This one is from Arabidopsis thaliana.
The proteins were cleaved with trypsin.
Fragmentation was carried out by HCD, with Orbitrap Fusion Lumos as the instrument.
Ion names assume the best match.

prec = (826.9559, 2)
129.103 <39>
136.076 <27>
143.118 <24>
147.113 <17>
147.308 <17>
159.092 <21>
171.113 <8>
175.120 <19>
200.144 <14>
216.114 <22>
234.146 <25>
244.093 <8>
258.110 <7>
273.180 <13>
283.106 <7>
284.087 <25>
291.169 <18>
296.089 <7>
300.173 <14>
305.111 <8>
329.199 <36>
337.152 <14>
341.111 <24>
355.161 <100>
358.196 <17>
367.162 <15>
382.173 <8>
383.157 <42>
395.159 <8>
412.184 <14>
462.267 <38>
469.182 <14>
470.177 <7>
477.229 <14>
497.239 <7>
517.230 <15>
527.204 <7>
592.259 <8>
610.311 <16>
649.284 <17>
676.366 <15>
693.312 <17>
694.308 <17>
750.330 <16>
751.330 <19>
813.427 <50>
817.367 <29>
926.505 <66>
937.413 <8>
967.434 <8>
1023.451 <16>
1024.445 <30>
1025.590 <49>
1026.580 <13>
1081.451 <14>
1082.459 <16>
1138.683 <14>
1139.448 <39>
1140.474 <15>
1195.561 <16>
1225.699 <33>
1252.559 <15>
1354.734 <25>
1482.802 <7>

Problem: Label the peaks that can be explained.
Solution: 175.120 -> y1 +R, 462.267 -> y4 +SLS, 676.366 -> y6 +VD, 813.427 -> y7 +H, 926.505 -> y8 +L, 1025.590 -> y9 +V, 1225.699 -> y11 +SL, 1354.734 -> y12 +E, 1482.802 -> y13 +Q, 171.113 -> b2 +AV, 497.239 -> b5-18, 143.118 -> a2

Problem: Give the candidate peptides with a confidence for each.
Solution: AVQESLVLHVDSLSR
Confidence: 0.99

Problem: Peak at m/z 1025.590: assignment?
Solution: That's y9 at m/z 1025.590, in other words the last 9 residues (VLHVDSLSR), charge 1+.

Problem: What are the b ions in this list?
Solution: b2.

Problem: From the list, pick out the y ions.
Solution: y1, y4, y6, y7, y8, y9, y11, y12 and y13.